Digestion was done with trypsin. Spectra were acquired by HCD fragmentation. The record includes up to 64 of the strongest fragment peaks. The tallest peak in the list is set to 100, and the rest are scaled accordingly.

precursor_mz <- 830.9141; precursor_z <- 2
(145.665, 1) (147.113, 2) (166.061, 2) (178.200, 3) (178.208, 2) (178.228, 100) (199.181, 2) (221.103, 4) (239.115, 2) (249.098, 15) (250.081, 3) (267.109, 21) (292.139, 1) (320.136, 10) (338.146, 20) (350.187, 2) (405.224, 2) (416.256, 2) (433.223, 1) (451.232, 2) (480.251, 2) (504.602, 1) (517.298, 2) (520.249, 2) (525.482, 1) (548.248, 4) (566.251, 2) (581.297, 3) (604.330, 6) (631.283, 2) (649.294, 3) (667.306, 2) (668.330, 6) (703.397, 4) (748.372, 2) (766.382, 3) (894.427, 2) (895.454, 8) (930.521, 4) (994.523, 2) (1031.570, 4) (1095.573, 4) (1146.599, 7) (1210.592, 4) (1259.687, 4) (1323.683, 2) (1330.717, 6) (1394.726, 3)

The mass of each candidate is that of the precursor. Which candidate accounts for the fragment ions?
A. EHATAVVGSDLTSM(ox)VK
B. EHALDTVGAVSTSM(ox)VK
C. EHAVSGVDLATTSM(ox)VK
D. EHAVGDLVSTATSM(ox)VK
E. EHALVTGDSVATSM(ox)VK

Option: B; peptide: EHALDTVGAVSTSM(ox)VK. Matched ions (b and y): 8 for A, 17 for B, 8 for C, 8 for D and 10 for E.

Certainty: almost certain
Identified fragments: 147.11 y1 +K, 480.25 y4 +SM(ox)V, 581.30 y5 +T, 668.33 y6 +S, 895.45 y9 +GAV, 994.52 y10 +V, 1095.57 y11 +T, 1210.59 y12 +D, 1323.68 y13 +L, 1394.73 y14 +A, 267.11 b2 +EH, 338.15 b3 +A, 451.23 b4 +L, 566.25 b5 +D, 667.31 b6 +T, 766.38 b7 +V, 894.43 b9 +GA, 517.30 y5-CH4SO, 604.33 y6-CH4SO, 703.40 y7-CH4SO, 930.52 y10-CH4SO, 1031.57 y11-CH4SO, 1146.60 y12-CH4SO, 1259.69 y13-CH4SO, 1330.72 y14-CH4SO, 249.10 b2-H2O, 320.14 b3-H2O, 433.22 b4-H2O, 548.25 b5-H2O, 649.29 b6-H2O, 748.37 b7-H2O, 239.12 a2